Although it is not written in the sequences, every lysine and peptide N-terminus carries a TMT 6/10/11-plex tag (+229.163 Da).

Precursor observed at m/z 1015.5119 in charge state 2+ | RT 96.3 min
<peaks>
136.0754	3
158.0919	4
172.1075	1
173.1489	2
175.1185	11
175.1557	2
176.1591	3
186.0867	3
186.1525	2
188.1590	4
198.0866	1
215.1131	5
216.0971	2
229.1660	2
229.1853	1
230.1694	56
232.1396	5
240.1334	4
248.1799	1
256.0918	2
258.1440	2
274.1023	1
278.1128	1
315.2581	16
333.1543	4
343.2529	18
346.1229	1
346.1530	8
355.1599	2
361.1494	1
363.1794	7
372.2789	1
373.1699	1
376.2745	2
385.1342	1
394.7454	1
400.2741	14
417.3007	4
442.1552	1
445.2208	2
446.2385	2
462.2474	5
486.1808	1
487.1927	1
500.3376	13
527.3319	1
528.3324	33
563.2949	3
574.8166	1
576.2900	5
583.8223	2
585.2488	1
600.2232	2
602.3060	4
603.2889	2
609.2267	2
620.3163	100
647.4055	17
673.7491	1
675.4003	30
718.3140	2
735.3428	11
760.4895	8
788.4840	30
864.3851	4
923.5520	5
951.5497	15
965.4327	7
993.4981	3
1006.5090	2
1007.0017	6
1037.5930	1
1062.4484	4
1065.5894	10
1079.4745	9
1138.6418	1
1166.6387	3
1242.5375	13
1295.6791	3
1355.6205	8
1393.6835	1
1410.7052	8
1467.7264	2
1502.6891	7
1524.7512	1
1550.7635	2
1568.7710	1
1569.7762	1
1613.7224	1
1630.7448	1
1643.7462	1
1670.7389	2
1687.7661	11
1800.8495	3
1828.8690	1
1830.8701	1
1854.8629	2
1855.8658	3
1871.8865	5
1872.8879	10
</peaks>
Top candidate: LGQFLYNTEDGTVMGR
Probability: 0.99
Chemical formula: C86[13C]4H141N22[15N]O28S
Theoretical neutral mass: 2029.0142 Da
Precursor error: -2.4 ppm
Explained intensity: 87%
Protein match: Isoform 2.1 of Sodium/potassium-transporting ATPase subunit beta-2 (nrv2, Q24048-2)
Species: Drosophila melanogaster
Residues the ladder does not order: none
Assignments: 136.0754 -> immonium Y; 158.0919 -> y1-NH3; 175.1185 -> y1; 186.0867 -> internal GQ; 198.0866 -> internal NT-H2O; 215.1131 -> y2-NH3; 216.0971 -> internal NT; 230.1694 -> whole tag; 232.1396 -> y2; 240.1334 -> internal GTV-H2O; 256.0918 -> internal DGT-H2O; 258.1440 -> internal GTV; 274.1023 -> internal DGT; 278.1128 -> internal YN; 315.2581 -> a1; 333.1543 -> internal GQF; 343.2529 -> b1; 346.1229 -> internal TED; 346.1530 -> y3-NH3; 363.1794 -> y3; 372.2789 -> a2; 373.1699 -> internal DGTV; 400.2741 -> b2; 445.2208 -> y4-NH3; 446.2385 -> internal GQFL; 462.2474 -> y4; 500.3376 -> a3; 528.3324 -> b3; 563.2949 -> y5; 602.3060 -> y6-H2O; 603.2889 -> y6-NH3; 620.3163 -> y6; 647.4055 -> a4; 675.4003 -> b4; 718.3140 -> y7-NH3; 735.3428 -> y7; 760.4895 -> a5; 788.4840 -> b5; 864.3851 -> y8; 923.5520 -> a6; 951.5497 -> b6; 965.4327 -> y9; 1006.5090 -> precursor-H2O^2; 1007.0017 -> precursor-NH3^2; 1037.5930 -> a7; 1062.4484 -> y10-NH3; 1065.5894 -> b7; 1079.4745 -> y10; 1138.6418 -> a8; 1166.6387 -> b8; 1242.5375 -> y11; 1295.6791 -> b9; 1355.6205 -> y12; 1393.6835 -> b10-NH3; 1410.7052 -> b10; 1467.7264 -> b11; 1502.6891 -> y13; 1550.7635 -> b12-H2O; 1568.7710 -> b12; 1569.7762 -> b12 13C; 1613.7224 -> y14-NH3; 1630.7448 -> y14; 1670.7389 -> y15-NH3; 1687.7661 -> y15

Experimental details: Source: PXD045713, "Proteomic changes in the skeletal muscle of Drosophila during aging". Species sampled: Drosophila melanogaster. Sample details: run type: fraction series; strain: w1118; material: thorax (skeletal muscle), male; mixed conditions: age 1 week and 8 weeks; fraction: 4. Protease: trypsin. Acquisition: HCD on Orbitrap Fusion.